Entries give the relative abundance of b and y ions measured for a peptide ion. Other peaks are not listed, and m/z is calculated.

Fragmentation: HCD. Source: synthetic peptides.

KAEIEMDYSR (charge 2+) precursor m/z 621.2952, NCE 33
175.1190 : 100 y1+
200.1394 : 17 b2+
262.1510 : 4 y2+
329.1819 : 18 b3+
425.2143 : 50 y3+
442.2660 : 7 b4+
540.2413 : 12 y4+
671.2817 : 24 y5+
800.3243 : 53 y6+
817.3760 : 5 b7+
913.4084 : 32 y7+
1042.4509 : 37 y8+
1113.4882 : 31 y9+

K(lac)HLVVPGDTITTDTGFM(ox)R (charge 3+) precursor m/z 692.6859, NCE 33
175.1190 : 89 y1+
338.1823 : 22 b2+
451.2664 : 22 b3+
510.2797 : 13 b9++
526.2442 : 11 y4+
550.3348 : 47 b4+
627.2919 : 24 y5+
649.4032 : 100 b5+
714.3272 : 7 y13++
742.3188 : 23 y6+
843.3665 : 22 y7+
918.5043 : 15 b8+
938.4671 : 12 y17++
944.4142 : 57 y8+
1019.5520 : 49 b9+

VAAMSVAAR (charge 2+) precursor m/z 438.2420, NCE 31
171.1128 : 100 b2+
175.1190 : 38 y1+
242.1499 : 45 b3+
246.1561 : 4 y2+
317.1932 : 14 y3+
317.6707 : 1 y6++
416.2616 : 16 y4+
460.2224 : 1 b5+
503.2936 : 58 y5+
559.2908 : 1 b6+
634.3341 : 32 y6+
701.3651 : 1 b8+
705.3712 : 34 y7+
776.4083 : 10 y8+

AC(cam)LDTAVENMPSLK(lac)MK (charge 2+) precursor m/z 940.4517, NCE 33
147.1128 : 13 y1+
278.1533 : 14 y2+
478.2694 : 40 y3+
591.3535 : 12 y4+
678.3855 : 8 y5+
775.4382 : 100 y6+
906.4787 : 28 y7+
1020.5217 : 27 y8+
1149.5642 : 60 y9+
1248.6327 : 45 y10+
1319.6698 : 25 y11+
1420.7174 : 17 y12+
1535.7444 : 13 y13+
1648.8285 : 7 y14+

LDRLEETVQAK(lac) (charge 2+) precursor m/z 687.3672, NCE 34
219.1339 : 100 y1+
229.1183 : 3 b2+
290.1711 : 88 y2+
385.2194 : 6 b3+
418.2296 : 8 y3+
429.2218 : 3 b7++
498.3035 : 2 b4+
542.7853 : 1 b9++
578.3038 : 1 b10++
627.3461 : 13 b5+
756.3887 : 18 b6+
857.4363 : 35 b7+
956.5048 : 43 b8+
1084.5634 : 64 b9+
1155.6005 : 25 b10+